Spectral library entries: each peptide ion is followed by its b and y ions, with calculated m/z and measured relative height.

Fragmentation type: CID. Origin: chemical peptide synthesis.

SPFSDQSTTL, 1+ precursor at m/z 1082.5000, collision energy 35
332.160	8	b3
419.193	6	b4
421.229	3	y4
534.219	38	b5
549.288	14	y5
662.278	100	b6
664.315	6	y6
749.310	54	b7
751.347	17	y7
850.358	56	b8
898.415	38	y8
951.405	83	b9
995.468	8	y9

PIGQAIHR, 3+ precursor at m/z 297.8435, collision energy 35
156.593	12	y2++
175.119	15	y1
211.144	16	b2
213.135	7	y3++
248.653	6	y4++
268.166	2	b3
312.178	78	y2
341.193	100	y6++
359.206	7	b7++
396.224	11	b4
397.735	74	y7++
425.262	16	y3
467.261	36	b5
496.299	17	y4

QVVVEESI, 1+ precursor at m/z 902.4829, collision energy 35
327.203	15	b3
348.177	3	y3
426.271	21	b4
477.219	6	y4
555.314	33	b5
576.288	31	y5
675.356	23	y6
684.356	79	b6
771.388	100	b7

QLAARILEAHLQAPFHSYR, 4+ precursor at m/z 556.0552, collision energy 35
175.119	1	y1
242.150	4	b2
281.640	8	y4++
313.187	2	b3
338.182	3	y2
355.174	1	y5++
403.701	19	y6++
406.244	5	b11+++
419.216	12	y10+++
425.214	19	y3
439.219	19	y7++
442.895	100	y11+++
448.272	1	b8++
483.790	2	b9++
485.909	2	y12+++
503.249	6	y8++
523.604	4	y13+++
540.325	2	b5
559.791	6	y9++
561.298	1	y14+++
562.273	11	y4
599.669	8	b16+++
608.862	2	b11++
613.332	3	y15+++
628.320	11	y10++
637.011	8	y16+++
653.409	1	b6
660.690	73	y17+++
663.839	12	y11++
672.891	1	b12++
683.034	1	b18+++
698.385	5	y18+++
708.410	2	b13++
709.342	7	y5
728.360	6	y12++
784.902	2	y13++
806.394	24	y6
830.470	3	b15++
841.444	1	y14++
877.432	13	y7
895.536	3	b8
1005.490	3	y8

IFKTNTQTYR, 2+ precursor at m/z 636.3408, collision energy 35
261.160	5	b2
338.182	3	y2
389.255	4	b3
439.230	6	y3
490.302	9	b4
506.265	100	y8++
549.285	1	b9++
567.289	6	y4
579.799	41	y9++
604.345	27	b5
668.336	9	y5
705.393	2	b6
782.379	31	y6
833.452	2	b7
883.427	81	y7
1011.522	24	y8
1097.563	9	b9

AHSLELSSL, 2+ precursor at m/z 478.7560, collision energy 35
209.103	3	b2
219.134	68	y2
296.135	1	b3
306.166	45	y3
326.177	2	b6++
369.693	6	b7++
409.219	5	b4
413.209	32	b8++
419.250	26	y4
443.237	3	y8++
538.262	38	b5
548.293	6	y5
651.346	99	b6
738.378	100	b7
748.409	2	y7
825.410	74	b8

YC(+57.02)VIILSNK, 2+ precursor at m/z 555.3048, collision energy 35
261.156	3	y2
324.101	43	b2
348.188	18	y3
423.170	28	b3
461.272	22	y4
473.773	5	y8++
536.254	15	b4
574.356	31	y5
649.338	13	b5
687.440	66	y6
762.422	13	b6
786.508	100	y7
849.454	2	b7
946.539	6	y8

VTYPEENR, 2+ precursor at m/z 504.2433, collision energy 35
201.123	13	b2
289.162	2	y2
322.654	5	y5++
364.187	5	b3
404.185	82	y6++
418.204	1	y3
454.709	3	y7++
547.247	2	y4
644.300	100	y5
719.325	2	b6
807.363	50	y6
908.411	3	y7